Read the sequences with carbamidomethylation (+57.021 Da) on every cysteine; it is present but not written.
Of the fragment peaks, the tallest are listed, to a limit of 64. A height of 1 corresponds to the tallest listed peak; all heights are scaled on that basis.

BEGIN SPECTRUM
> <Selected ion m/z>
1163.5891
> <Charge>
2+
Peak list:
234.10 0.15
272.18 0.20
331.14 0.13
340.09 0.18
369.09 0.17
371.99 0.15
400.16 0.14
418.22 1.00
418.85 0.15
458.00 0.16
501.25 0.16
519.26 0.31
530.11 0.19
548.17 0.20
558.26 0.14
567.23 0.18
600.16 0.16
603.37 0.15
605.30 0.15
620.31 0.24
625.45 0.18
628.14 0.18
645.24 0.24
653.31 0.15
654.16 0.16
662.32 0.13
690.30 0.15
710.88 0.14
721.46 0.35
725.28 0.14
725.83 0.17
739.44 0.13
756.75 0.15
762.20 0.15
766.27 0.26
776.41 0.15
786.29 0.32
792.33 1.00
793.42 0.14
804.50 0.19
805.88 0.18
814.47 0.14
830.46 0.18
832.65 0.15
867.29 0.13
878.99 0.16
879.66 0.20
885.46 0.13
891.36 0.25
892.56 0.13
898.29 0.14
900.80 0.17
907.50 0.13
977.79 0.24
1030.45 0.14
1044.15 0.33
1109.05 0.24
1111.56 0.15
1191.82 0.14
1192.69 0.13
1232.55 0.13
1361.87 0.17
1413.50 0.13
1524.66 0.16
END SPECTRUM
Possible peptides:
  AAFASQNLNFATQAVATTTPSSK, 90%
Chemical formula: C101H160N28O35; Theoretical neutral mass: 2325.1601 Da; Explained intensity: 39%; Cleavages seen: 8 of 22; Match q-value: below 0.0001; Precursor neutral mass: 2325.164 Da
Peak identities:
m/z 234.10: y_2
m/z 272.18: b_3-18
m/z 400.16: y_4-18
m/z 418.22: y_4
m/z 501.25: y_5-18
m/z 519.26: y_5
m/z 548.17: a_6
m/z 558.26: b_6-18
m/z 620.31: y_6
m/z 662.32: a_7
m/z 690.30: b_7
m/z 721.46: y_7
m/z 786.29: b_8-17
m/z 792.33: y_8
m/z 793.42: y_8+i
m/z 891.36: y_9
m/z 892.56: y_9+i

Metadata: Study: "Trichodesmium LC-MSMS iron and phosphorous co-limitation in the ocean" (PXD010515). The origin of the sample is Trichodesmium erythraeum IMS101. Conditions of this sample: strain: IMS101. Digestion protease: trypsin. Acquisition instrument: Orbitrap Fusion. Fragment tolerance: 0.5 m/z.